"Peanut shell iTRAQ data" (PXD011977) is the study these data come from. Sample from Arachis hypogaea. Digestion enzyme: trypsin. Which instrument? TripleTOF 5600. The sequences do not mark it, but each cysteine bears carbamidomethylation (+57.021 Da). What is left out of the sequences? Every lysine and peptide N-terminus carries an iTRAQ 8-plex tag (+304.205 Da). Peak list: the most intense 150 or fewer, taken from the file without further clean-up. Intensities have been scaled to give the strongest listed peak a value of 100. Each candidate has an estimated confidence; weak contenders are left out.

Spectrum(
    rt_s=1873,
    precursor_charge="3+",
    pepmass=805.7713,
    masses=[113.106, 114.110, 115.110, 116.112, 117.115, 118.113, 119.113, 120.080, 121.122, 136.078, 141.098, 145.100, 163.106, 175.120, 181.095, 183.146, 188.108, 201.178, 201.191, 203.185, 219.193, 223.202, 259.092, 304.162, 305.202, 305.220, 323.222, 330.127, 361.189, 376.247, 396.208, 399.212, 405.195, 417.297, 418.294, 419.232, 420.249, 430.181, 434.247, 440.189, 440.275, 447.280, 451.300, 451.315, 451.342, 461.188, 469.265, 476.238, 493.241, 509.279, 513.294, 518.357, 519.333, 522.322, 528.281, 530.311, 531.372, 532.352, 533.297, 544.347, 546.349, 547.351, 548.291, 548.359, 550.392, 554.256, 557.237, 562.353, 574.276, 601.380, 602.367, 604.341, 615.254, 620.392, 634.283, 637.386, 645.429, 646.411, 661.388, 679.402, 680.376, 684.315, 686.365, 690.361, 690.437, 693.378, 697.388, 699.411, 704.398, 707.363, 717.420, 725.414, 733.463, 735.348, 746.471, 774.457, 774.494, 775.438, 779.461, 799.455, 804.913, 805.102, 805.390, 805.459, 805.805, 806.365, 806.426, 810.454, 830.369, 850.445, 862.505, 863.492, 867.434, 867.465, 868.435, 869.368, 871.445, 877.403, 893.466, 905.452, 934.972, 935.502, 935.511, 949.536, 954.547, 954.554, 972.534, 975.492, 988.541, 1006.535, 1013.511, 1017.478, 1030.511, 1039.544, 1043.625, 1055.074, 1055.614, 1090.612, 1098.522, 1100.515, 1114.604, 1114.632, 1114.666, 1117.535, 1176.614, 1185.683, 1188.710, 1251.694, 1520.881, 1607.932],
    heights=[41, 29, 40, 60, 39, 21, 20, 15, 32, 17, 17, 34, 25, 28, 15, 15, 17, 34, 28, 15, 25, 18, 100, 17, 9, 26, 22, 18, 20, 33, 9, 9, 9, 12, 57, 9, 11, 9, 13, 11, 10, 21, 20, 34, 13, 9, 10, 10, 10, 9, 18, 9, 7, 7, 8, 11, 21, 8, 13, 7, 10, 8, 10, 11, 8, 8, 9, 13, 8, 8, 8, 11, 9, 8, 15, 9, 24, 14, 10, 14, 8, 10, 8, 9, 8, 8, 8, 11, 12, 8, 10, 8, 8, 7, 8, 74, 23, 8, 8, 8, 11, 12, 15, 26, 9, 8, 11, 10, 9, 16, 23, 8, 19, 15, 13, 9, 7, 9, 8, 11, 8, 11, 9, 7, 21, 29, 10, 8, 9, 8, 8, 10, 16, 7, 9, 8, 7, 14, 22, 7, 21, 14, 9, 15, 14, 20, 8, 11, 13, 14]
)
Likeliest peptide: IINEPTAAALSYGMNNK, probability 0.99
Chemical formula: C92[13C]14H175N27[15N]2O32S | Calculated monoisotopic mass: 2414.3089 Da | Intensity explained: 30% | Measured neutral mass: 2414.292 Da
Ions assigned: 113.106 reporter ion, 114.110 reporter ion, 115.110 reporter ion, 116.112 reporter ion, 117.115 reporter ion, 118.113 reporter ion, 119.113 reporter ion, 121.122 reporter ion, 136.078 imm Y, 418.294 b1, 451.315 y1, 531.372 b2, 547.351 y2-H2O, 645.429 b3, 661.388 y3-H2O, 679.402 y3, 746.471 a4, 774.457 b4, 810.454 y4, 850.445 y5-NH3, 867.465 y5, 954.554 b6-H2O, 1013.511 y6-NH3, 1030.511 y6, 1100.515 y7-NH3, 1114.632 b8, 1117.535 y7, 1185.683 b9